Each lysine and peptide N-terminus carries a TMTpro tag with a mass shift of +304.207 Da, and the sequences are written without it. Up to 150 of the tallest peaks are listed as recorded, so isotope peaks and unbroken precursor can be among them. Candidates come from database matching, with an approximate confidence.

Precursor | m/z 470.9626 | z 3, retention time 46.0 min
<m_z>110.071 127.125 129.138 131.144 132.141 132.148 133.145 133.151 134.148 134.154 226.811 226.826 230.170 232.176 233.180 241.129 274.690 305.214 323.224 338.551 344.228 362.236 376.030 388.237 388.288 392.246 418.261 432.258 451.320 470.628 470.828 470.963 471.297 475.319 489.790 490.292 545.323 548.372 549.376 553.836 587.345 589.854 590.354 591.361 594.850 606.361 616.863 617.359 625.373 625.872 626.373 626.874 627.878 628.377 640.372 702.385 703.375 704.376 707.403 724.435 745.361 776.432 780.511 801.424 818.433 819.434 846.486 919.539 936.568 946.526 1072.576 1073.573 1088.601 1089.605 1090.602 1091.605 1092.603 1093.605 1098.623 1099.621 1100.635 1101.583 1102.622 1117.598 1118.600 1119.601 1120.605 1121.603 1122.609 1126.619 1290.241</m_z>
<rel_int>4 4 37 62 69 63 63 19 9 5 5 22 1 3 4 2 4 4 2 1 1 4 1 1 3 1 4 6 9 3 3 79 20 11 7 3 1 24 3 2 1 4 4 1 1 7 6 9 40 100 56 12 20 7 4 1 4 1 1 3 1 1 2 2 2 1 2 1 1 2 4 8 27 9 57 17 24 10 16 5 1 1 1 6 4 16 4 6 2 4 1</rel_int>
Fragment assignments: y1 (451.320) | y2 (548.372) | y2^2 (274.690) | y5 (936.568) | b1 (362.236) | b2 (475.319) | b3 (606.361) | b4 (707.403) | b5^2 (432.258) | y3-NH3^2 (344.228) | y5-NH3 (919.539) | b5-NH3 (846.486) | p^3 (470.963) | cleaved tag (305.214) | reporter (127.125) | reporter (129.138) | reporter (131.144) | reporter (132.141) | reporter (132.148) | reporter (133.145) | reporter (133.151) | reporter (134.148) | reporter (134.154) | p^3+i (471.297) | y2+i (549.376)
Peptide call: GLMTRPK
How sure: highly likely
PTMs: only the fixed ones | Theoretical neutral mass: 1409.8674 Da | Error: -1.0 ppm | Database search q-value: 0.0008 | Measured neutral mass: 1409.866 Da | Order not shown by the fragments: none

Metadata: Digestion protease: trypsin. For these measurements the instrument was Orbitrap Fusion Lumos.